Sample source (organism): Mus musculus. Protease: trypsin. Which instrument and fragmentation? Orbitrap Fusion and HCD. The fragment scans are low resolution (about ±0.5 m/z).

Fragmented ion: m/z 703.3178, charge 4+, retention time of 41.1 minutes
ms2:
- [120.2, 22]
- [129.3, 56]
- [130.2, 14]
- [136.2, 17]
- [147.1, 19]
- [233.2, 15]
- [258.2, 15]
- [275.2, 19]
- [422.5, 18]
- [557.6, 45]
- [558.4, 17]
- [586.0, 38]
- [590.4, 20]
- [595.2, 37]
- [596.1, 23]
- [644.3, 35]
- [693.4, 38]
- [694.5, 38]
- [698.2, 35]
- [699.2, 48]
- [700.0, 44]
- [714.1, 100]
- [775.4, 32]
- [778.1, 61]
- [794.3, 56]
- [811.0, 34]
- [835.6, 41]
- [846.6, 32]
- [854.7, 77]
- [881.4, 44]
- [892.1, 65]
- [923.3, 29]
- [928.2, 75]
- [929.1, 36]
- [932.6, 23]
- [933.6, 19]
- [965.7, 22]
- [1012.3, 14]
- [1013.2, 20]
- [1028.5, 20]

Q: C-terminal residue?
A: Lysine, written K.

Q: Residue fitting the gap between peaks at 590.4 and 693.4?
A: gap=103.0; residue=cysteine (C); residue mass=103.0

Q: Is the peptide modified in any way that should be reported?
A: No modification to report.

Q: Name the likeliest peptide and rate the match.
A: HKDSMDELFSHRGEIFSTCGEEQK (prob. 0.99)

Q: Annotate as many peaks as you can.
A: {"120.2": "imm(F)", "147.1": "y1", "258.2": "y2-NH3", "275.2": "y2", "422.5": "b7 2+", "557.6": "b14 3+", "590.4": "y5", "595.2": "b15 3+", "644.3": "b16 3+", "693.4": "y6", "699.2": "precursor-H2O 4+", "714.1": "b6", "794.3": "y7", "811.0": "y14 2+ or y21 3+", "835.6": "b14 2+", "854.7": "y15 2+", "881.4": "y8", "892.1": "b15 2+", "928.2": "y16 2+", "965.7": "b16 2+", "1028.5": "y9"}

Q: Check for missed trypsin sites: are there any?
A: 2, after K2 and R12.